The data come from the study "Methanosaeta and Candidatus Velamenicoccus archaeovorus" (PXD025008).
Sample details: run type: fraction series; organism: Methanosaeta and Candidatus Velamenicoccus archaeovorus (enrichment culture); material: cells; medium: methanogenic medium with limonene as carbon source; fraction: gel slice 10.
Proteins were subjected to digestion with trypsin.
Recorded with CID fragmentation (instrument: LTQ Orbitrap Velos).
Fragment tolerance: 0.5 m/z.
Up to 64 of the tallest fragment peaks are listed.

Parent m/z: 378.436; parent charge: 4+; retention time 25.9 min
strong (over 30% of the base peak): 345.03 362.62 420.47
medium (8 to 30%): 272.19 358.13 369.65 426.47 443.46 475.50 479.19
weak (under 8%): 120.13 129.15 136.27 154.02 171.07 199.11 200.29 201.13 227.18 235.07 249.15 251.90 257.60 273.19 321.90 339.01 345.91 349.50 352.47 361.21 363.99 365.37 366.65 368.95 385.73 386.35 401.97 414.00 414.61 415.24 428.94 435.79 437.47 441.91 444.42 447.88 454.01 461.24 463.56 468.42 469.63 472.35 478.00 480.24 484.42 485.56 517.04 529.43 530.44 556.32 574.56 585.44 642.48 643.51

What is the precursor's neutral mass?
Mass (neutral) 1509.715 Da, computed as (m/z − 1.00728) × 4.

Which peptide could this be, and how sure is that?
SM[+15.9949]EDFDKLEKPR
Confidence in the match: 99%

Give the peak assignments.
272.19 = y2, 529.43 = y4, 642.48 = y5, 443.46 = y7 2+, 345.03 = y8 3+, 475.50 = y11 3+, 235.07 = b2, 479.19 = b4, 556.32 = b9 2+, 362.62 = b6-H2O 2+, 426.47 = y10 3+ or b7-H2O 2+, 480.24 = b4 M+1, 530.44 = y4 M+1, 643.51 = y5 M+1